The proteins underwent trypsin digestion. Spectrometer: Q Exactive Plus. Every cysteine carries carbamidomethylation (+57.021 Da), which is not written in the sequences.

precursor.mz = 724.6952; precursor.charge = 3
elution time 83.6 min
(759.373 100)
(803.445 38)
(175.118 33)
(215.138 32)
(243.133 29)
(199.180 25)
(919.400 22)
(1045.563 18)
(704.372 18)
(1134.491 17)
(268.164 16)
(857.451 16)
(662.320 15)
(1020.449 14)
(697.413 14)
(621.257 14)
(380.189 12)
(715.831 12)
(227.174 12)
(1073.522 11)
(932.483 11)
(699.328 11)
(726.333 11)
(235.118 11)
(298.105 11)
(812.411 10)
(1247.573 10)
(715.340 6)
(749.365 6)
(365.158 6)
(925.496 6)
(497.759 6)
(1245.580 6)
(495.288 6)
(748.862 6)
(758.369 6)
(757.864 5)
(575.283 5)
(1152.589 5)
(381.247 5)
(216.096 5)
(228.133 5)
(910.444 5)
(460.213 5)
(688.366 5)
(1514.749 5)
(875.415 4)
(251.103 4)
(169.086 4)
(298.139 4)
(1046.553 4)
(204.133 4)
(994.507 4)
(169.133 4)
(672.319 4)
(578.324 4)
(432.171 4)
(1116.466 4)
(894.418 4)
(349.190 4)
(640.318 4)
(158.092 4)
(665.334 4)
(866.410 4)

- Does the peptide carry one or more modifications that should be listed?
  No modification to report.

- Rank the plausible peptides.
  LISSGAEPGILNTCPSSNQAR
Confidence: 99%

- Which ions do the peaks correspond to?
  175.118 y1; 575.283 y5; 662.320 y6; 759.373 y7; 380.189 y7^2; 919.400 y8; 1020.449 y9; 1134.491 y10; 1247.573 y11; 757.864 y14^2; 227.174 b2; 812.411 b9; 925.496 b10; 158.092 y1-NH3; 672.319 y12-NH3^2; 748.862 y14-H2O^2; 749.365 y14-NH3^2; 199.180 a2; 216.096 int. NT; 228.133 int. LN; 268.164 int. PGI; 298.139 int. AEP; 381.247 int. PGIL; 495.288 int. PGILN; 758.369 y14^2 13C